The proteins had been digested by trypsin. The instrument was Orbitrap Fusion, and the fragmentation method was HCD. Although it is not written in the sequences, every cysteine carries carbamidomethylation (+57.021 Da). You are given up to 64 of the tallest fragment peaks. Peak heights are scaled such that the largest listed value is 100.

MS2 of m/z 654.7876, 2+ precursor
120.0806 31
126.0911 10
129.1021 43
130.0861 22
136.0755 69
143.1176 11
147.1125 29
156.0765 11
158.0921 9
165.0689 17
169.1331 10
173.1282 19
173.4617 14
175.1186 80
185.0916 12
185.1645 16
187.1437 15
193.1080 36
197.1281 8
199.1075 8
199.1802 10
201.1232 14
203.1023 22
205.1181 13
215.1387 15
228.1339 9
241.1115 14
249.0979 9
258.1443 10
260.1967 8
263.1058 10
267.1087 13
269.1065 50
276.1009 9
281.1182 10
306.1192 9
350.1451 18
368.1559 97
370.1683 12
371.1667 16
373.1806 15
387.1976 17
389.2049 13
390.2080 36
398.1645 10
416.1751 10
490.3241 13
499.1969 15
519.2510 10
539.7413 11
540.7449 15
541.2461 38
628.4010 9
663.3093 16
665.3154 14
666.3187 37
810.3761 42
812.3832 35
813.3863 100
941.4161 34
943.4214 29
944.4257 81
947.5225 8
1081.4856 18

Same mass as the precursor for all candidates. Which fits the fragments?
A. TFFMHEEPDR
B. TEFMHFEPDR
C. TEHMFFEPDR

The peptide is TEHMFFEPDR (C). Count of matched b and y ions: 2 for A, 4 for B and 8 for C.

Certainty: confident
Annotation: imm(F) 120.0806; y1-NH3 158.0921; y1 175.1186; a2 203.1023; b3-H2O 350.1451; b3 368.1559; y3-NH3 370.1683; y3 387.1976; internal HMF 416.1751; b4 499.1969; y8^2 539.7413; y5 663.3093; y6 810.3761; y7 941.4161